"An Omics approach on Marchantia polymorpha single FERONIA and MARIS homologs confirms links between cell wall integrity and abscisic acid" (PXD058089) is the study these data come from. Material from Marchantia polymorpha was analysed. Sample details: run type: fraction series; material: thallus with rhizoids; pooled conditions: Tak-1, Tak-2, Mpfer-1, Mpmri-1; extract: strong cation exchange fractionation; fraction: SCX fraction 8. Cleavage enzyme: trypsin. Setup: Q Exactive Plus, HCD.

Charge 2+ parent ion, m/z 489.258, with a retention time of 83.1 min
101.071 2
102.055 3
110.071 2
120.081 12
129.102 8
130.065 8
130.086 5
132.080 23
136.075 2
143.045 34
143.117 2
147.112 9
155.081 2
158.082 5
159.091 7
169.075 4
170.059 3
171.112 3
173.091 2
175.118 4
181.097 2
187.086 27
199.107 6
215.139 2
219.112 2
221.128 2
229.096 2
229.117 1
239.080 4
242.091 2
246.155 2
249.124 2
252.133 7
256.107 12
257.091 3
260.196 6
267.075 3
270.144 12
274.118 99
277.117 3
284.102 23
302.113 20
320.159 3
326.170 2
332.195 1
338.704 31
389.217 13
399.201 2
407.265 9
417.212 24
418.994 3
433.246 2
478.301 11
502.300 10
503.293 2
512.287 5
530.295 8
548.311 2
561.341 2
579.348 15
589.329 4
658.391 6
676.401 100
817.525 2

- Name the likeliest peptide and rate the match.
  DWPTAFLK
ID confidence: very high, 99%

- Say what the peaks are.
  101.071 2 n/a
102.055 3 n/a
110.071 2 n/a
120.081 12 immonium F
129.102 8 y1-18
130.065 8 n/a
130.086 5 y1-17
132.080 23 n/a
136.075 2 n/a
143.045 34 n/a
143.117 2 n/a
147.112 9 y1
155.081 2 internal TA-18
158.082 5 n/a
159.091 7 immonium W
169.075 4 n/a
170.059 3 n/a
171.112 3 internal PT-28
173.091 2 internal TA
175.118 4 n/a
181.097 2 internal PT-18
187.086 27 n/a
199.107 6 internal PT
215.139 2 n/a
219.112 2 internal AF
221.128 2 n/a
229.096 2 n/a
229.117 1 n/a
239.080 4 n/a
242.091 2 n/a
246.155 2 n/a
249.124 2 n/a
252.133 7 internal PTA-18
256.107 12 n/a
257.091 3 n/a
260.196 6 y2
267.075 3 n/a
270.144 12 internal PTA
274.118 99 a2
277.117 3 n/a
284.102 23 b2-18
302.113 20 b2
320.159 3 internal TAF
326.170 2 n/a
332.195 1 internal AFL
338.704 31 y6(2+)
389.217 13 n/a
399.201 2 n/a
407.265 9 y3
417.212 24 internal PTAF
418.994 3 n/a
433.246 2 internal TAFL
478.301 11 y4
502.300 10 n/a
503.293 2 n/a
512.287 5 n/a
530.295 8 internal PTAFL
548.311 2 n/a
561.341 2 y5-18
579.348 15 y5
589.329 4 n/a
658.391 6 y6-18
676.401 100 y6
817.525 2 n/a